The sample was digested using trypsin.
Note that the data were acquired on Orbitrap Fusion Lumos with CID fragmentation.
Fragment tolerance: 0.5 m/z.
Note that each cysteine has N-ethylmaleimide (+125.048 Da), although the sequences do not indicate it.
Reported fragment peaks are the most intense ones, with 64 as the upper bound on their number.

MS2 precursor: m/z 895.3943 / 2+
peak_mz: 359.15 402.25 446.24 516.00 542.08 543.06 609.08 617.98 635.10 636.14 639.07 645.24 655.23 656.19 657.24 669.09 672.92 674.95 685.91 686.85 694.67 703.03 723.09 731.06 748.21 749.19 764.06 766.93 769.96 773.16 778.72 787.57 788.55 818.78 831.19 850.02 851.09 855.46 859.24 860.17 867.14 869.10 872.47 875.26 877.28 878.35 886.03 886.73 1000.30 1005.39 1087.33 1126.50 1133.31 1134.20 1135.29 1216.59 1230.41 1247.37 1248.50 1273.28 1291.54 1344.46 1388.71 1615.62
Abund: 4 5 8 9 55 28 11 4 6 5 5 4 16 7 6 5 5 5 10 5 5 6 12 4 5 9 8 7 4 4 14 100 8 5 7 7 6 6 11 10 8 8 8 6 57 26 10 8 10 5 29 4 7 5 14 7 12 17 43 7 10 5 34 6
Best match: TNWN[Deamidated]GESNYNYSALR
Match probability: 0.95
Chemical formula: C77H108N22O28; Calculated monoisotopic mass: 1788.7703 Da; Matched intensity: 35%; Backbone bonds with an ion: 10 of 14; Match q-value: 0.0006; Observed mass: 1788.774 Da
Matched peaks: 359.15 (y3); 446.24 (y4); 609.08 (y5); 723.09 (y6); 1000.30 (y8); 1087.33 (y9); 1273.28 (y11); 1388.71 (y12); 694.67 (y12^2); 787.57 (y13^2); 703.03 (b6); 1344.46 (b11); 1615.62 (b14); 869.10 (y7-NH3); 778.72 (y13-H2O^2); 773.16 (b7-NH3); 674.95 (a6); 685.91 (b6-NH3 or y12-H2O^2)